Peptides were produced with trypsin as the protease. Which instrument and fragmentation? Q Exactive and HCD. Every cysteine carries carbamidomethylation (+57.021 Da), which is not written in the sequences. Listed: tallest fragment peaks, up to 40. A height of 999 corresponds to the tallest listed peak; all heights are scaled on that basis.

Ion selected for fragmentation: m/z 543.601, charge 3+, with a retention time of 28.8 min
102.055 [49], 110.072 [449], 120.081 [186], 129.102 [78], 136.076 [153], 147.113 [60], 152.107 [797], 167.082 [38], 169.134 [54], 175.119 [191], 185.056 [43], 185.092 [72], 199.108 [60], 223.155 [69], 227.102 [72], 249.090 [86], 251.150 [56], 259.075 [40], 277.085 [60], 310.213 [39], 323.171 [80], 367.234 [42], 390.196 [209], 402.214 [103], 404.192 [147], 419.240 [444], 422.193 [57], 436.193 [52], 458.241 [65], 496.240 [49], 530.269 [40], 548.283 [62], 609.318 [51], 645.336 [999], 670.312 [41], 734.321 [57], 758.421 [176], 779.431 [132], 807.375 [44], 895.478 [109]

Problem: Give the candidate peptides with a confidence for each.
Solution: M(+15.99)ENFK(+68.03)HLPEPFR
Assignment confidence: 99%

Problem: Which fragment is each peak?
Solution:
  175.119 y1 +R
  419.240 y3 +PF
  548.283 y4 +E
  645.336 y5 +P
  323.171 y5++
  758.421 y6 +L
  895.478 y7 +H
  277.085 b2 +M(+15.99)E
  734.321 b5 +NFK(+68.03)
  436.193 b6++ +H
  402.214 y3-NH3
  530.269 y4-H2O
  259.075 b2-H2O
  807.375 b6-CH4SO
  249.090 a2
  199.108 PE-CO internal
  223.155 HL-CO internal
  227.102 PE internal
  251.150 HL internal
  458.241 NFK(+68.03) internal
  102.055 imm. E
  110.072 imm. H
  120.081 imm. F